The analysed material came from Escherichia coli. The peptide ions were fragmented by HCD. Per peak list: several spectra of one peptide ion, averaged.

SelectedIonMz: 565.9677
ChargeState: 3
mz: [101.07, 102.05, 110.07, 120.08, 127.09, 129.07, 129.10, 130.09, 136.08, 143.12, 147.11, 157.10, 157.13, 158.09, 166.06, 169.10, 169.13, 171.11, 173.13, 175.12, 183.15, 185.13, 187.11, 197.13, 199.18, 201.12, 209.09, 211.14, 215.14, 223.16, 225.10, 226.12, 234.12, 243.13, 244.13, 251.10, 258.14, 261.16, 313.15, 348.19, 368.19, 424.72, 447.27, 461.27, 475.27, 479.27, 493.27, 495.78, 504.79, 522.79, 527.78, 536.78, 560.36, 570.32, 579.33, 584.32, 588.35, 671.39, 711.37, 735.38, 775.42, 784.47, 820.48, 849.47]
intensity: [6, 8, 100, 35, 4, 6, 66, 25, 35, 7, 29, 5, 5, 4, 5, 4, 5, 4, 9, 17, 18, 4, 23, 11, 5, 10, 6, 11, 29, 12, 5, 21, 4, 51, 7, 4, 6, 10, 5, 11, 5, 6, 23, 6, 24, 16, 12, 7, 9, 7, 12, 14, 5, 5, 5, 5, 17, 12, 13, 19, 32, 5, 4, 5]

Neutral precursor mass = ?
Taking the proton mass 1.00728 off the m/z and then multiplying by 3 gives 1694.881 Da.

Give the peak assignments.
m/z 110.07: imm(H)
m/z 129.10: y1-H2O
m/z 130.09: y1-NH3
m/z 136.08: imm(Y)
m/z 147.11: y1
m/z 173.13: int. SL-CO
m/z 197.13: a2
m/z 201.12: int. SL
m/z 225.10: int. HS
m/z 244.13: y2-NH3
m/z 251.10: int. YS
m/z 261.16: y2
m/z 348.19: y3
m/z 424.72: y7 2+
m/z 447.27: a4
m/z 475.27: b4
m/z 493.27: b8 2+
m/z 527.78: b9-H2O 2+
m/z 536.78: b9 2+
m/z 560.36: a5
m/z 584.32: b10-H2O 2+
m/z 588.35: b5
m/z 671.39: b6-CH4SO
m/z 711.37: y6
m/z 735.38: b6
m/z 784.47: b7-CH4SO

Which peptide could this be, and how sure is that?
Q[Gln->pyro-Glu]LLHLM[Oxidation]IHSLYSNK
Match probability: 99%

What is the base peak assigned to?
The signal at m/z 110.07 corresponds to imm(H), namely the immonium ion of histidine.

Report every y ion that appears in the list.
y1, y2, y3, y6 and y7.

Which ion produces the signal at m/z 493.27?
The ion b8 2+ accounts for m/z 493.27: the first 8 residues (QLLHLMIH), charge 2+.

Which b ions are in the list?
b4, b5, b6, b8 and b9.